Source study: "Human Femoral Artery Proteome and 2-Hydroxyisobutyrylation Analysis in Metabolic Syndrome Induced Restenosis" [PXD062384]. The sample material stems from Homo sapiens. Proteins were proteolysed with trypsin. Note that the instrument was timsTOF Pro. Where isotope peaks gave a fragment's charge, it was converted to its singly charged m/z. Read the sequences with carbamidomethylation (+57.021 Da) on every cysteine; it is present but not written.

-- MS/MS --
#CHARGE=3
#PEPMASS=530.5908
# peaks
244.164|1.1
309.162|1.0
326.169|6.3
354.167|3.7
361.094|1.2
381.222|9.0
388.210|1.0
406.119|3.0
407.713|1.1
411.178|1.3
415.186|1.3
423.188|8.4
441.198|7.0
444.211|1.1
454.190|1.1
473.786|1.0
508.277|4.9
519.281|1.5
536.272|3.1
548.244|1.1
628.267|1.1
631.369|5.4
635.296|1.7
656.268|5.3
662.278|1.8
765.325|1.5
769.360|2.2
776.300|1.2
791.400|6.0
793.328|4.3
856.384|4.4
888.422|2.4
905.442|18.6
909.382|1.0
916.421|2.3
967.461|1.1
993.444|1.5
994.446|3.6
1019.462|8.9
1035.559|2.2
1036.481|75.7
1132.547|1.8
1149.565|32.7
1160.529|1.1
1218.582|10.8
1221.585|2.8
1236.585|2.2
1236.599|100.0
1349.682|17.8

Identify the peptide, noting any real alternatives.
[Gln->pyro-Glu]-QEISIMNCLHHPK
Certainty: 0.99
Also possible: -

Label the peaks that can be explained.
y10	1236.599
y8	1036.481
y9	1149.565
y7	905.442
y11	1349.682
y10-H2O	1218.582
y3	381.222
y8-NH3	1019.462
b4-H2O	423.188
b4	441.198
a3	326.169
y6	791.400
y5	631.369
b3	354.167
b5-H2O	536.272
int. MNC	406.119
y7-NH3	888.422
y9-NH3	1132.547
int. CLH	411.178
y2	244.164
int. CLHH	548.244
int. LHH	388.210

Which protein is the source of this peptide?
Myosin light chain kinase, smooth muscle (MYLK, Q15746), residues 1508 to 1520.

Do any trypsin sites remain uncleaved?
No missed cleavages.

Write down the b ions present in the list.
b3 and b4.

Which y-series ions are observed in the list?
y2, y3, y5, y6, y7, y8, y9, y10 and y11.